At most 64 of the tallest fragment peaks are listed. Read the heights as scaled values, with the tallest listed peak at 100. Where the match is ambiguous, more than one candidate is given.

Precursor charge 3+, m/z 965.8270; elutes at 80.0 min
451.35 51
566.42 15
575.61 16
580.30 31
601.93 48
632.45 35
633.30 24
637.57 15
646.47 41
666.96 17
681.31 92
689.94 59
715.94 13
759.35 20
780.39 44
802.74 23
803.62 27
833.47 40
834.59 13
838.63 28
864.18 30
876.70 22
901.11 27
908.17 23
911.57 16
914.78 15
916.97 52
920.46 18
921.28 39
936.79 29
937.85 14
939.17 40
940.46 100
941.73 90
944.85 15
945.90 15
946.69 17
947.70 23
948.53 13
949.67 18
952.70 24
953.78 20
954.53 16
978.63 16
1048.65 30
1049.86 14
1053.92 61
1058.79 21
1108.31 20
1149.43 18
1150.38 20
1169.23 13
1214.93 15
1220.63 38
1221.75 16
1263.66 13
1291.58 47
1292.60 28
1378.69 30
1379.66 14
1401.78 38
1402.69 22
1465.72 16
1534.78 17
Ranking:
1. (+304.21)-DNVSLSQTAASSS(+79.97)PILC(+57.02)VTEK(+304.21) (0.98)
Monoisotopic mass: 2894.4594 Da; Backbone bonds with an ion: 13 of 20; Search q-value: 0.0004
Ions assigned:
ion	m/z
y1	451.35
y2	580.30
y3	681.31
y4	780.39
y5	940.46
y8	1263.66
y8^2	632.45
y9^2	715.94
y10^2	759.35
y11^2	802.74
y12^2	838.63
b5	833.47
b6	920.46
b7	1048.65
b9	1220.63
b10	1291.58
b10^2	646.47
b11	1378.69
b11^2	689.94
b12	1465.72
b16^2	978.63
b18^2	1108.31
y9-98^2	666.96
b10-18^2	637.57
b13-98	1534.78
b5+i	834.59
b9+i	1221.75
b10+i	1292.60
b11+i	1379.66

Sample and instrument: Species: Mus musculus. Experimental condition: strain: Collaborative Cross strains (mixed in multiplex); material: kidney; treatment: fasted 6 hours; extract: Fe-NTA phosphopeptide enrichment; multiplexed samples: male and female mice of 58 Collaborative Cross strains plus pooled reference. The protease used was trypsin. Fragment ions were generated by CID. The fragment scans are low resolution (about ±0.5 m/z).